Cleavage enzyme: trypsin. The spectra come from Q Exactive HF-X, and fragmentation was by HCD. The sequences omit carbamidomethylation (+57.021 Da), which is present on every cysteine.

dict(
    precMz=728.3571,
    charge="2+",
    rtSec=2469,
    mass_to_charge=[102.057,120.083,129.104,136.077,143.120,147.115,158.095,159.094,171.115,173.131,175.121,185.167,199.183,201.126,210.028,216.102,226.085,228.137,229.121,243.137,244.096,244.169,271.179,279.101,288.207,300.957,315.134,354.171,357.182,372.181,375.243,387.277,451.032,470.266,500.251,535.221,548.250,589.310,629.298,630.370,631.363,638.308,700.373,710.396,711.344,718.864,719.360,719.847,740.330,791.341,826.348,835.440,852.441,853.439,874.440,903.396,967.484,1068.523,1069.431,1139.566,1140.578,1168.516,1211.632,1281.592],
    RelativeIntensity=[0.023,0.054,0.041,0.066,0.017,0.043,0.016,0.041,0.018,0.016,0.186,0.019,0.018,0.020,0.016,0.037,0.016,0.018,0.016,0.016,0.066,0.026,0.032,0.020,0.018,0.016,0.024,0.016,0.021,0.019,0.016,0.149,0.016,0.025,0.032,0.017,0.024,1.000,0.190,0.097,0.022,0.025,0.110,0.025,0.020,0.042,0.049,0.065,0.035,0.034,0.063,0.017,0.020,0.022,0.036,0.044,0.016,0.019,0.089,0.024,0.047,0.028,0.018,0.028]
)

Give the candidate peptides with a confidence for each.
YDFREDQDVIR
Certainty: 99%

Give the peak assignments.
175.121 y1 +R
288.207 y2 +I
387.277 y3 +V
630.370 y5 +QD
874.440 y7 +ED
589.310 y9²⁺ +FR
279.101 b2 +YD
826.348 b6
1069.431 b8 +QD
535.221 b8²⁺
1168.516 b9 +V
1281.592 b10 +I
158.095 y1-NH3
271.179 y2-NH3
638.308 y10-NH3²⁺
719.847 precursor-NH3²⁺
216.102 internal DQ-CO
244.096 internal DQ
548.250 internal DFRE
102.057 E immonium
120.083 F immonium
136.077 Y immonium

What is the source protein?
non-specific serine/threonine protein kinase (pknB, A0AAW8R862, Carnobacterium divergens), residues 44 to 54; the same sequence is also encoded elsewhere (other genes: 1).

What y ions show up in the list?
y1, y2, y3, y5, y7 and y9.

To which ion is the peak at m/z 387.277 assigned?
The signal at m/z 387.277 corresponds to y3, namely the last 3 residues (VIR), charge 1+.